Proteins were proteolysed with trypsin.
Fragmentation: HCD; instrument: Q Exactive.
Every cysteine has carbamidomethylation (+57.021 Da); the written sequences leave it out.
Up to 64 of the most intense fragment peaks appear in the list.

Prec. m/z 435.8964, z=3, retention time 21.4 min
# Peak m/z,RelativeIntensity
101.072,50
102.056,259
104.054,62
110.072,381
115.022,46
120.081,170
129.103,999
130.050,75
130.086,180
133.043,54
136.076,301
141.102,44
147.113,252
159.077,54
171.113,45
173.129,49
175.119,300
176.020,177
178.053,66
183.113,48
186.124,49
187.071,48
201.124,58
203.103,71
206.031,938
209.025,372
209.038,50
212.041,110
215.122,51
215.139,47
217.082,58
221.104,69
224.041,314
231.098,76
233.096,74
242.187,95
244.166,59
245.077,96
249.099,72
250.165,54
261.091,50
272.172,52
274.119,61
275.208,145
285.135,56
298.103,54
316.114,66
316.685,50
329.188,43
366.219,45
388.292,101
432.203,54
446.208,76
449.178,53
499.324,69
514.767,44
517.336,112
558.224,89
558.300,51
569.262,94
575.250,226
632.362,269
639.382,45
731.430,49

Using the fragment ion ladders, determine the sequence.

Given a precursor m/z of 435.8964 and a charge of 3+, the neutral mass equals 1304.667 Da.

The y series is read from the C-terminus and starts from water plus a proton (19.018):
y1 147.113: +128.095 = K
y2 275.208: +128.095 = K
y3 388.292: +113.084 = L/I
y4 517.336: +129.044 = E
y5 632.362: +115.026 = D
y6 731.430: +99.068 = V
What remains between the final y ion and the whole peptide (MH+)? 574.24 = a gap, left open

From a start of one proton (1.007), the b ions read from the N-terminal end:
b? 446.208: +445.201 = a gap, left open
b? 575.250: +129.042 = E

Result: <445.201>EVDELKK, incomplete where a mass is shown. Each L may be isoleucine.

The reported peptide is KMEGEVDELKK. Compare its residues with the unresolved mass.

KMEG accounts for the 445.201 gap (calc. 445.200).
Whole peptide: calculated 1304.665 Da, measured 1304.667.

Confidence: 0.99
What each peak is:
| m/z | ion |
|---|---|
| 129.103 | y1-H2O |
| 632.362 | y5 |
| 102.056 | Imm-E |
| 147.113 | y1 |
| 575.250 | b5 |
| 130.086 | y1-NH3 |
| 275.208 | y2 |
| 517.336 | y4 |
| 388.292 | y3 |
| 558.224 | b5-NH3 |
| 446.208 | b4 |
| 499.324 | y4-H2O |
| 316.114 | internal-EGE |
| 104.054 | Imm-M |
| 250.165 | y4-H2O++ |
| 298.103 | internal-EGE-H2O |
| 316.685 | y5++ |
| 731.430 | y6 |
| 366.219 | y6++ |
| 514.767 | y9-H2O++ |